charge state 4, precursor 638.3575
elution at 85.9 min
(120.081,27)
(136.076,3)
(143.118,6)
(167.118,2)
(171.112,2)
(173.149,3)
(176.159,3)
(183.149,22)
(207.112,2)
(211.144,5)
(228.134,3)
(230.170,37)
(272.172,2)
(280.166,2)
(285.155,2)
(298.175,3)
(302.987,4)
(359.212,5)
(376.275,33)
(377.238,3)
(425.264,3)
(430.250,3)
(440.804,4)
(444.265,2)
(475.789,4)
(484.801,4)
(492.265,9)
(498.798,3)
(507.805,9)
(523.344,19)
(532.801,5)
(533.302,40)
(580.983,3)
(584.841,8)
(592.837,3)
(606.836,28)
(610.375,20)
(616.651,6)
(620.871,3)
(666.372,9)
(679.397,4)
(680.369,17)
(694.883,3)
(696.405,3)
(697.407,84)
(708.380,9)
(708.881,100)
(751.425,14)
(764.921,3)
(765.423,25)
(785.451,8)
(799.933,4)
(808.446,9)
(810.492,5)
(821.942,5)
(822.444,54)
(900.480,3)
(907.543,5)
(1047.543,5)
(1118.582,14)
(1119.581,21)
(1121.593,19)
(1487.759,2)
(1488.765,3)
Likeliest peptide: [TMT6plex]-EAYK[TMT6plex]DFFGINPISSFK[TMT6plex]
Est. probability: 0.99
PTMs: a TMT 6/10/11-plex tag on the N-terminus, a TMT 6/10/11-plex tag on K4 and a TMT 6/10/11-plex tag on K16
Formula: C113[13C]12H187N22[15N]3O31
Calculated mass: 2549.4138 Da
Precursor mass error: -5.1 ppm
Explained intensity: 72%
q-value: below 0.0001
Protein: Sarcalumenin (SRL, F6WRB4)
Location: 758-773
Measured neutral mass: 2549.401 Da
Residues the ladder does not order: Y3-K4
Fragment assignments:
- imm(F), 120.081
- imm(Y), 136.076
- GI-CO internal, 143.118
- GI internal, 171.112
- PI-CO internal, 183.149
- PI internal, 211.144
- IN internal, 228.134
- intact tag, 230.170
- PIS-H2O internal, 280.166
- GIN internal, 285.155
- PIS internal, 298.175
- b1, 359.212
- y1, 376.275
- b2, 430.250
- b4++, 475.789
- y2, 523.344
- b5++, 533.302
- b6++, 606.836
- y3, 610.375
- y4-H2O, 679.397
- b7++, 680.369
- y4, 697.407
- b8++, 708.881
- b9++, 765.423
- y5, 810.492
- b10++, 822.444
- y6, 907.543

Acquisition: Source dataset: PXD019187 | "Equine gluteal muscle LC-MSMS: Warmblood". The sample was sourced from Equus caballus. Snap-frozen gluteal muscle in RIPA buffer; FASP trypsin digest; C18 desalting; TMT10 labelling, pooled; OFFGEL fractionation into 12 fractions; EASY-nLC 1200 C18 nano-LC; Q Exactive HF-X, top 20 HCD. The sample: strain: Warmblood; material: gluteus medius muscle; mixed groups: myofibrillar myopathy and control horses in one TMT10 set; extract: RIPA buffer protein extract, tryptic peptides. enzyme=trypsin.